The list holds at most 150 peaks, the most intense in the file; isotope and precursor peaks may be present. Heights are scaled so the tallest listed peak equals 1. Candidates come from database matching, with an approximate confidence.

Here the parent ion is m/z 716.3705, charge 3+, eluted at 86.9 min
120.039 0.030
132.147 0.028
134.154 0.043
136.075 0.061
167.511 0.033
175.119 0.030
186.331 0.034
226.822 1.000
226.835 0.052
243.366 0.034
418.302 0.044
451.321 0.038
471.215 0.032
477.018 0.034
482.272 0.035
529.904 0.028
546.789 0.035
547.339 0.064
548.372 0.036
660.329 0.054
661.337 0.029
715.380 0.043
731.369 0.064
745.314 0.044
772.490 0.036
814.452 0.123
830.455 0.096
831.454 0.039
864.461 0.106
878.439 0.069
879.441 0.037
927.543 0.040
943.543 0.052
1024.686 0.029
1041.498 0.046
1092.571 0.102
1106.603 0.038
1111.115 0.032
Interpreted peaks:
175.12 → y1 +R
660.33 → y6
731.37 → y7 +A
878.44 → y8 +F
1041.50 → y9 +Y
418.30 → b1 +[TMTpro]-L
547.34 → b2 +E
830.46 → b5 +PGE
943.54 → b6 +L
1106.60 → b7 +Y
136.08 → Imm-Y
132.15 → reporter ion
134.15 → reporter ion
661.34 → y6 M+1
831.45 → b5 M+1
879.44 → y8 M+1
First choice: [TMTpro]-LEPGELYYFAGIDEAR
Est. probability: 99%
Molecular formula: C93[13C]7H148N20[15N]2O30
Calculated mass: 2146.0907 Da
Measured neutral mass: 2146.090 Da
Order not shown by the fragments: P3-E5, G11-A15

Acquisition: Cleavage enzyme: trypsin. The instrument used was Orbitrap Fusion Lumos.